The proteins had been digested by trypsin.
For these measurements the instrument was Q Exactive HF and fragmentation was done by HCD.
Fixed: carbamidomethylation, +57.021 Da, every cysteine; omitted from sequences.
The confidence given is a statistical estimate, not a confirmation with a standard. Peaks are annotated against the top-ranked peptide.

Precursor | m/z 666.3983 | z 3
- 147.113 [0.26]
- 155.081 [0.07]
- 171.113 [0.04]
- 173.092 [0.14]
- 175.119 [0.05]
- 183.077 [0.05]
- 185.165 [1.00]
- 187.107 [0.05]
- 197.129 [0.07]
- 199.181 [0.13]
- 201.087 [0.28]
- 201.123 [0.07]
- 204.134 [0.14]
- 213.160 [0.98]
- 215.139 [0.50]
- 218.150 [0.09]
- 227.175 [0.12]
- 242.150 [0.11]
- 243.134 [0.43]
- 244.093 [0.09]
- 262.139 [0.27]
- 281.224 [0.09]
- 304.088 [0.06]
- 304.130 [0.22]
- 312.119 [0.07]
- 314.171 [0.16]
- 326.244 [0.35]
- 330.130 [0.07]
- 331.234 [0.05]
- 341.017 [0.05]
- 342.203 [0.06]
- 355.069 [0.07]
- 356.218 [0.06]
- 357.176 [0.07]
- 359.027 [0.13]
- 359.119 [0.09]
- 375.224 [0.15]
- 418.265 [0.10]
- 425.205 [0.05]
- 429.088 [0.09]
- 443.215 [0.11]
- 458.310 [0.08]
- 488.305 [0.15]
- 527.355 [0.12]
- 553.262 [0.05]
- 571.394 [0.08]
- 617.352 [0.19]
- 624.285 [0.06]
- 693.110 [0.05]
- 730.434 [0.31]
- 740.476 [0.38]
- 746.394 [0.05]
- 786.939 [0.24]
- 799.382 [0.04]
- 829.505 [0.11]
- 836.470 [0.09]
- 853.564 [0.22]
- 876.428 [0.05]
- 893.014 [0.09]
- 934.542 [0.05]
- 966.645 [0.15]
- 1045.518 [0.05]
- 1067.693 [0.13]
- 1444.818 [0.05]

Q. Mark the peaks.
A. y1 147.113; y2 204.134; y5 527.355; y7 740.476; y8 853.564; y9 966.645; y10 1067.693; y13 1444.818; y15 2+ 786.939; y16 2+ 836.470; y17 2+ 893.014; b2 213.160; b3 326.244; y2-NH3 187.107; a2 185.165; internal LG 171.113; internal TL-H2O 197.129; internal LL-CO 199.181; internal TL 215.139; internal LL 227.175; internal GAD 244.093; internal GADD 359.119

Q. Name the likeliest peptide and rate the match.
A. VLLVGADDFTLLGRPLLGK [99%]

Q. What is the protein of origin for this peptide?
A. Large ribosomal subunit protein bL21m (MRPL21, Q2TBS2), residues 137 to 155.

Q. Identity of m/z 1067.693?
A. m/z 1067.693 is y10: the last 10 residues (TLLGRPLLGK), charge 1+.